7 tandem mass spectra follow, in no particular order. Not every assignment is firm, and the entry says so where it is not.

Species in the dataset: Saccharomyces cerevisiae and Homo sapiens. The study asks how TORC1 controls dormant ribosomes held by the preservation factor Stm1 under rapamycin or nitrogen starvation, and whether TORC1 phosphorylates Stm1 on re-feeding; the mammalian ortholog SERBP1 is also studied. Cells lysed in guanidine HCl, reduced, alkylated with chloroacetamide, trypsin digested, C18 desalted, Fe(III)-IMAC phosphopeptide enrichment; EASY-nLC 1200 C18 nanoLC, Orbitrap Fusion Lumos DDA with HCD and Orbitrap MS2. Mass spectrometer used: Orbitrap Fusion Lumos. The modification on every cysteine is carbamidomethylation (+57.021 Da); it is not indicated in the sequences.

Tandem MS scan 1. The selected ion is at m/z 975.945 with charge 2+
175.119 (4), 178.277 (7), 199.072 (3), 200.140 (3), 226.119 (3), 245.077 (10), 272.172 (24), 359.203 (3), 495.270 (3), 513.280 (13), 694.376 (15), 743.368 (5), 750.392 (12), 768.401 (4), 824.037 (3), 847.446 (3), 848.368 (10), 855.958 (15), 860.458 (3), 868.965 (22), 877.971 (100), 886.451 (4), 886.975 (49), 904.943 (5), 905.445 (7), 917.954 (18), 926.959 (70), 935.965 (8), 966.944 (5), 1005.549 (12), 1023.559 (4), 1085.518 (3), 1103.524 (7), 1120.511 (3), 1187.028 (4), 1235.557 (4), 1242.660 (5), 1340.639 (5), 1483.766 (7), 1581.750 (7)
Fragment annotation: no assignments
Ranked matches: no reliable match

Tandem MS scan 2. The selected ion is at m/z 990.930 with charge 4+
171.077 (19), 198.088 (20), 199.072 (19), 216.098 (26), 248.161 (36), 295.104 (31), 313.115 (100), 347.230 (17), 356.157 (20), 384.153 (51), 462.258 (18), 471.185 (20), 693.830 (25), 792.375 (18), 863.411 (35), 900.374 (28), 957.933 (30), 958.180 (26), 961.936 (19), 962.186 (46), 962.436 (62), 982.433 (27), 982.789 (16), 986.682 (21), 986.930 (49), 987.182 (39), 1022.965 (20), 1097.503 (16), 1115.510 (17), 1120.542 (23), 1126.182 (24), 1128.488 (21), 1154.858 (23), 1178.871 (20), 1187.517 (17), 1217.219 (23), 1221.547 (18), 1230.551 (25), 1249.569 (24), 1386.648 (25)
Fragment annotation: no assignments
Ranked matches: no reliable match

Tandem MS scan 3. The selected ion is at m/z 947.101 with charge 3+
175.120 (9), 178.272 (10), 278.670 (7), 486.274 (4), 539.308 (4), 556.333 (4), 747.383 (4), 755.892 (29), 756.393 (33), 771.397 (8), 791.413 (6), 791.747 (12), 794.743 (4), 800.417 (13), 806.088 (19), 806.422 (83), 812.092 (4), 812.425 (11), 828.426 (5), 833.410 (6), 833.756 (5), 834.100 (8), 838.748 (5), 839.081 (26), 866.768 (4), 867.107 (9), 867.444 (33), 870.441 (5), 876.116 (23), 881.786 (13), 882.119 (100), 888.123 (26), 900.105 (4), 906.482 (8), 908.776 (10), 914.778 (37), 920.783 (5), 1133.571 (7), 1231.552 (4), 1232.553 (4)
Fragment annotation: no assignments
Ranked matches: none found

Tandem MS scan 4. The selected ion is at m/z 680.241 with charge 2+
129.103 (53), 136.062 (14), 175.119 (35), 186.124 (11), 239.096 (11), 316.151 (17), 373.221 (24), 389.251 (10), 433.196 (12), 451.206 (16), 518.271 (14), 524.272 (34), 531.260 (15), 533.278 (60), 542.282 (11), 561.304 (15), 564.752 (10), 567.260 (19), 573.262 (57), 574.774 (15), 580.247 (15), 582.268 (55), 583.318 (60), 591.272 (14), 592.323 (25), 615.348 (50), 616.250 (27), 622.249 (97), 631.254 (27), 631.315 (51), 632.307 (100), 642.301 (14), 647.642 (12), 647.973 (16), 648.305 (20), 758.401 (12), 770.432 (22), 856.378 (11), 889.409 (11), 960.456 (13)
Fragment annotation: no assignments
Ranked matches: not identified

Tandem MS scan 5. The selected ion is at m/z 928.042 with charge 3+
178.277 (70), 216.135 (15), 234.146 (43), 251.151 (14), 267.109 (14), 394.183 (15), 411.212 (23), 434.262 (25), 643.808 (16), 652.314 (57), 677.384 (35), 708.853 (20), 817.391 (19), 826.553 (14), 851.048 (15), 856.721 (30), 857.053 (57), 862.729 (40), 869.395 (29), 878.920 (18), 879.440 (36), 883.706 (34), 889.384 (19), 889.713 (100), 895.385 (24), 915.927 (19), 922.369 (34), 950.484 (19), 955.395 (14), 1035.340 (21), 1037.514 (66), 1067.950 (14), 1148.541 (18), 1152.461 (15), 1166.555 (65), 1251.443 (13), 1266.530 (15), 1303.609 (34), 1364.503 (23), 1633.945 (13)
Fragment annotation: no assignments
Ranked matches: no peptide assigned

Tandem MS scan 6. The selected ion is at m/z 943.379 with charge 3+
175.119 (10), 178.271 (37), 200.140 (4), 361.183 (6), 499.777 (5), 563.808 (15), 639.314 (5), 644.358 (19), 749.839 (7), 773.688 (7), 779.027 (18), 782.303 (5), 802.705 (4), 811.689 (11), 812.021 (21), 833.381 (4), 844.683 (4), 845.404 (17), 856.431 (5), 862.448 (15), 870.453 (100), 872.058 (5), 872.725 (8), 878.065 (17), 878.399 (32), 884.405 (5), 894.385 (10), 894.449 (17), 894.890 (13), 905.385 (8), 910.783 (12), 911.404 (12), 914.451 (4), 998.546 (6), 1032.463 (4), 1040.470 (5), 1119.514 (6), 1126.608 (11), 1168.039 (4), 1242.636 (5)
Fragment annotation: no assignments
Ranked matches: no reliable match

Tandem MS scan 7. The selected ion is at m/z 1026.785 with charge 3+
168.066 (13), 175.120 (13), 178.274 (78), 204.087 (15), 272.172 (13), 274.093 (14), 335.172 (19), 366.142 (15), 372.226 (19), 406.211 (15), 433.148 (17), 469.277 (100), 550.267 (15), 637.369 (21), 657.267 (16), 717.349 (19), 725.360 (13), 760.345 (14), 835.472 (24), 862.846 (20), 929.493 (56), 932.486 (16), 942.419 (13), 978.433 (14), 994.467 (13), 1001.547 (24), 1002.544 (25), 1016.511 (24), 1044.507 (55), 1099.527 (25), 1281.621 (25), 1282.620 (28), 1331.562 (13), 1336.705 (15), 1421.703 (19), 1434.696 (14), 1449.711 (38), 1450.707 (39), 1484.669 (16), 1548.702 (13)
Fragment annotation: no assignments
Ranked matches: no peptide assigned